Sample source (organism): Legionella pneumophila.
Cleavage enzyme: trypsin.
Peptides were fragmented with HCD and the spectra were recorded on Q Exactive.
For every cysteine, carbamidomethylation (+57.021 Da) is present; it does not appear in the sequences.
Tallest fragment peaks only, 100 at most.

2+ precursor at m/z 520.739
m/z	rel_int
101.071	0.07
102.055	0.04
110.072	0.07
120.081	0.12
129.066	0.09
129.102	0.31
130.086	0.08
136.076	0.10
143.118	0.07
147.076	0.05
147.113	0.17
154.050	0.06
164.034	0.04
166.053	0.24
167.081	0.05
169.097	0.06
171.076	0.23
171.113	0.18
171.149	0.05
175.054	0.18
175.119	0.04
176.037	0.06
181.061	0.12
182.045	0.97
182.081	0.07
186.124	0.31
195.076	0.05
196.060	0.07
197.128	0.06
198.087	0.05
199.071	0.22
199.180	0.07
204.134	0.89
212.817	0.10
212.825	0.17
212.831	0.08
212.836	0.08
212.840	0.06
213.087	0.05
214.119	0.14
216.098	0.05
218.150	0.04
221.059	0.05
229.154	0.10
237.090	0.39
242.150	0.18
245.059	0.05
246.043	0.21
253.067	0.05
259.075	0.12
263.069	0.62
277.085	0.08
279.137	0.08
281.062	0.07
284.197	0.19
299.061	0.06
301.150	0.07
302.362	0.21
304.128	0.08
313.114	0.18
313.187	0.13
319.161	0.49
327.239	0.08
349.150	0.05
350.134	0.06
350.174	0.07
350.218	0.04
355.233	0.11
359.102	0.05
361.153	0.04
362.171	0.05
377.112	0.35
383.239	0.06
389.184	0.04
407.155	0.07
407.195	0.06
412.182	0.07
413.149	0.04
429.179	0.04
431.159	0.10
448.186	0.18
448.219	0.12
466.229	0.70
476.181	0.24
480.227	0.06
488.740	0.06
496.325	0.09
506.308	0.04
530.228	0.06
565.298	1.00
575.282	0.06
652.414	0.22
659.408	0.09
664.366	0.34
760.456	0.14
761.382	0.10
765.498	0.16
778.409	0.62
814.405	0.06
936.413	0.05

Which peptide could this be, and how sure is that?
DM[+15.9949]NVVFDGK (confidence 0.99)

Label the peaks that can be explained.
immonium F at 120.081; y1-H2O at 129.102; y1-NH3 at 130.086; y1 at 147.113; y2-H2O at 186.124; b2-CH4SO at 199.071; y2 at 204.134; b2-H2O at 245.059; b2 at 263.069; y3-H2O at 301.150; b3-CH4SO at 313.114; internal NVV at 313.187; y3 at 319.161; b3-H2O at 359.102; internal M[+15.9949]NV at 361.153; internal VFD at 362.171; b3 at 377.112; b4-CH4SO at 412.182; a4 at 448.186; y4-H2O at 448.219; y4 at 466.229; b4 at 476.181; precursor-CH4SO 2+ at 488.740; y5 at 565.298; y6 at 664.366; y7-NH3 at 761.382; y7 at 778.409